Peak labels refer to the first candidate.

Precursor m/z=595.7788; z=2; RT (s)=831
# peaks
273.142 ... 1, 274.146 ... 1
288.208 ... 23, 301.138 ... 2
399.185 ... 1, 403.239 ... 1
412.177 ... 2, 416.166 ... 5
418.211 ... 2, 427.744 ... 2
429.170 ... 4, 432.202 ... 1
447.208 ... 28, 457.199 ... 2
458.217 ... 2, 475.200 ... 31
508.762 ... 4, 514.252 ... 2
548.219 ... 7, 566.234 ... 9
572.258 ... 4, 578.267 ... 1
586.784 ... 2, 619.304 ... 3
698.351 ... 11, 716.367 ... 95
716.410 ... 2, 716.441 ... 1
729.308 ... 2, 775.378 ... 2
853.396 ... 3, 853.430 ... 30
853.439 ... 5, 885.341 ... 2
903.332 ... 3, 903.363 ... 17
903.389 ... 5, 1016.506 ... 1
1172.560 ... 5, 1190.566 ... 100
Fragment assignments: {"y2": 288.208, "y3": 403.239, "y7-H2O(2+)": 418.211, "int. PSED": 429.170, "a4": 447.208, "b4": 475.200, "b5": 572.258, "precursor-H2O(2+)": 586.784, "y6-H2O": 698.351, "y6": 716.367, "y7": 853.430, "b8-H2O": 885.341, "b8": 903.363, "y8": 1016.506, "precursor": 1190.566}
Peptide candidates:
1. SSYHPSEDIR 0.90
Modifications: none | Formula: C50H75N15O19 | Precursor mass error: +5.6 ppm | Intensity explained: 83% | Cleavages seen: 6 of 9 | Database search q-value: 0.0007 | Neutral mass: 1189.543 Da

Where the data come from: Taxonomy: Arabidopsis thaliana. Digestion was done with trypsin. Spectra were acquired by CID fragmentation; the instrument was timsTOF Pro.